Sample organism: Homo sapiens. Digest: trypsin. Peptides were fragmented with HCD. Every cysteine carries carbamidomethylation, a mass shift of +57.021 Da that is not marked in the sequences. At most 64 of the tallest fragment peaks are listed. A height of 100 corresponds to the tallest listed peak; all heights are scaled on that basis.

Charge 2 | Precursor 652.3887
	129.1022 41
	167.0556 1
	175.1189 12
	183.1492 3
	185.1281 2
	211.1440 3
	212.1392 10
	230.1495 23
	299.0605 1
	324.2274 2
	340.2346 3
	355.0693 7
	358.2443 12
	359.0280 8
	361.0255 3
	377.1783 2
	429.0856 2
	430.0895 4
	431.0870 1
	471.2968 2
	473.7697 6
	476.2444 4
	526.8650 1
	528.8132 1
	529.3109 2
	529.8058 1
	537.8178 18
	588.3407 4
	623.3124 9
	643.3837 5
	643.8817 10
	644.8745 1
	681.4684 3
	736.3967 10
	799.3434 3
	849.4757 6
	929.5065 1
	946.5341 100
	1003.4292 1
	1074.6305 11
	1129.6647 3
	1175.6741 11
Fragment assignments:
mz,ion
946.5341,y8+
230.1495,b2+
537.8178,y9++
358.2443,b3+
175.1189,y1+
1175.6741,y10+
1074.6305,y9+
643.8817,parent-NH3++
736.3967,y6+
212.1392,b2-H2O+
623.3124,y5+
473.7697,y8++
849.4757,y7+
643.3837,parent-H2O++
588.3407,y10++
476.2444,y4+
1129.6647,b10+
211.1440,int PI
183.1492,int PI-CO
340.2346,b3-H2O+
681.4684,b6+
529.3109,y9-NH3++
377.1783,y3+
471.2968,int PIIF
324.2274,int PII
528.8132,y9-H2O++
929.5065,y8-NH3+
Best match: KTKPIIFVSDR
Confidence in the match: almost certain
Mods: none
Chemical formula: C60H102N16O16
Mass error: -2.4 ppm
Source protein: Calpain-3 (CAPN3, P20807)
Residues: 598-608
Species: Homo sapiens
Residues the ladder does not order: S9-D10